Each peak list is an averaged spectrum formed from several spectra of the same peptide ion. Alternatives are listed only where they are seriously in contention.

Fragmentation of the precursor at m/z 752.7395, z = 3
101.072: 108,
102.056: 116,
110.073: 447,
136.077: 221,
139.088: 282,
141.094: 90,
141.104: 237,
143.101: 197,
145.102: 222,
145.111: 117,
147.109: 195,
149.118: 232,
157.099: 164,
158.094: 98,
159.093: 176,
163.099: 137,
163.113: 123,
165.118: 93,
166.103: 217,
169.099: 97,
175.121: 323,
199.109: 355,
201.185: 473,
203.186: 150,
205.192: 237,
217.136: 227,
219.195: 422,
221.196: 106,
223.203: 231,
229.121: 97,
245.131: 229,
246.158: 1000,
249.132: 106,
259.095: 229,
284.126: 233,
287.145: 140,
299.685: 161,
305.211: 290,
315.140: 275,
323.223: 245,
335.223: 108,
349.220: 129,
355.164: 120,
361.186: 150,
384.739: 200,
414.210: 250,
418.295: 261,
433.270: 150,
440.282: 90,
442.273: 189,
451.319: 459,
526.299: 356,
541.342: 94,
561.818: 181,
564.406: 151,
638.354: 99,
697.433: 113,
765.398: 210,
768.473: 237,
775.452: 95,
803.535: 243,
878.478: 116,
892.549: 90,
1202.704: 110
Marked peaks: 175.121 [y1] | 246.158 [y2] | 361.186 [y3] | 765.398 [y7] | 878.478 [y8] | 442.273 [b1] | 541.342 [b2] | 299.685 [b3 2+] | 697.433 [b4] | 349.220 [b4 2+] | 768.473 [b5] | 384.739 [b5 2+] | 433.270 [b6 2+] | 526.299 [b8 2+] | 561.818 [b9 2+] | 158.094 [y1-NH3] | 284.126 [int. PAD] | 355.164 [int. APAD] | 110.073 [immonium H] | 305.211 [cleaved tag]
Top hit: [iTRAQ8plex]-HVGVAPADAANALGSFIN[Deamidated]AR - 99%
PTMs: an iTRAQ 8-plex tag on the N-terminus and deamidation on N18 | Share of listed intensity explained: 36% | Backbone bonds with an ion: 13 of 19 | Order not shown by the fragments: A7-D8, A10-A12, G14-I17

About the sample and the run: The sample comes from Escherichia coli. Precursor fragmentation: HCD.